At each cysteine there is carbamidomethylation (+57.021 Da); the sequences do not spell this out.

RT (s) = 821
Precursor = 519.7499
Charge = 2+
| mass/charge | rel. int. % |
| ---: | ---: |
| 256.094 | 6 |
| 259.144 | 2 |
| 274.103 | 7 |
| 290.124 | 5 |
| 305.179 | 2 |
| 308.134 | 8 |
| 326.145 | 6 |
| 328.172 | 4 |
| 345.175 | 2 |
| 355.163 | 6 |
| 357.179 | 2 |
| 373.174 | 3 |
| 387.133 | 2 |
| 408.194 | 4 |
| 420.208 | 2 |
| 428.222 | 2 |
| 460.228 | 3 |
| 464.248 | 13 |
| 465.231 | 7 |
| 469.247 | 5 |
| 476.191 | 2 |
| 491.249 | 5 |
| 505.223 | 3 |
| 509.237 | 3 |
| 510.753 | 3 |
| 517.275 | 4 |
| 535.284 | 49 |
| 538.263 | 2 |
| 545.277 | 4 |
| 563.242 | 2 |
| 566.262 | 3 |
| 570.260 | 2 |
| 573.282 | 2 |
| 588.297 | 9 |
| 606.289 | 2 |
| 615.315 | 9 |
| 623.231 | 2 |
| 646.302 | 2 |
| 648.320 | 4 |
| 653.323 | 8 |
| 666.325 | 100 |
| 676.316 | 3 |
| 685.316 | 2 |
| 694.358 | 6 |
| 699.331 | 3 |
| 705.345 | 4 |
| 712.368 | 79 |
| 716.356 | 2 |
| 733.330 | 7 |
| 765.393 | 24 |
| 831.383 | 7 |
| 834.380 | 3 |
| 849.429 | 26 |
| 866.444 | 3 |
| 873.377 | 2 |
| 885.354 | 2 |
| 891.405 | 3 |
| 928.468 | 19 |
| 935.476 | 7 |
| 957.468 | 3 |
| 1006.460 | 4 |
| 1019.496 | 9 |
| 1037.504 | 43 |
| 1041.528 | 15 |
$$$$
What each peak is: 464.25 (y4), 535.28 (y5), 666.33 (y6), 765.39 (y7), 866.44 (y8), 274.10 (b3), 373.17 (b4), 259.14 (y2-NH3), 517.28 (y5-H2O), 648.32 (y6-H2O), 256.09 (b3-H2O), 355.16 (b4-H2O), 345.18 (a4)
Sequence: GDTVMATSTR
Assignment confidence: 99%
Mods: none | Elemental formula: C40H71N13O17S | Bond coverage: 5 of 9 | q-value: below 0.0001 | Residues whose order the peaks leave open: G1-D2, T7-R10
Likely co-fragmented peptide: TSHPFYTGK/2 at m/z 519.26, with 326.15 (b3), 615.32 (y5), 712.37 (y6), 733.33 (b6), 834.38 (b7), 849.43 (y7), 891.41 (b8)

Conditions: Organism: Flavobacterium johnsoniae. The protease used was trypsin. Data were collected on timsTOF Pro.